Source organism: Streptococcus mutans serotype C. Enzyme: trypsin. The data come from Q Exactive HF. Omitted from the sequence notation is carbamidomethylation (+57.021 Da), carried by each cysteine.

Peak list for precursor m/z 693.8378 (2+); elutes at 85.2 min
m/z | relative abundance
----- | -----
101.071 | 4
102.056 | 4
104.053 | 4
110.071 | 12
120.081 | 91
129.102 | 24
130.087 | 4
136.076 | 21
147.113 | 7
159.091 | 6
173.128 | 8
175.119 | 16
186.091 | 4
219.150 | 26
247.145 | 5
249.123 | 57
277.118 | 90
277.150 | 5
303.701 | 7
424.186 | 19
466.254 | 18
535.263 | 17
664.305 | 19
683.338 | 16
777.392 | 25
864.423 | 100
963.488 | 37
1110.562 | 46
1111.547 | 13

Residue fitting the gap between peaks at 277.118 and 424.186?
The gap amounts to 147.068; the matching residue is phenylalanine (F) at residue mass 147.068.

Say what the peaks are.
- Q immonium, 101.07
- E immonium, 102.06
- M immonium, 104.05
- F immonium, 120.08
- y_1+, 175.12
- int FV-CO, 219.15
- int FV, 247.15
- a_2+, 249.12
- b_2+, 277.12
- b_3+, 424.19
- y_4+, 535.26
- y_5+, 664.31
- y_6+, 777.39
- y_7+, 864.42
- y_8+, 963.49
- y_9+, 1110.56

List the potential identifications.
FEFVSLETMQR
P(correct): 0.99

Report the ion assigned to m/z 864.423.
The peak at m/z 864.423 comes from y_7+, that is, the last 7 residues (SLETMQR), charge 1+.

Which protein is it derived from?
Peptidase T (pepT, Q8CWX9), residues 383 to 393.

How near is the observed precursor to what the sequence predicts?
Calc. m/z 693.8397, error -2.8 ppm.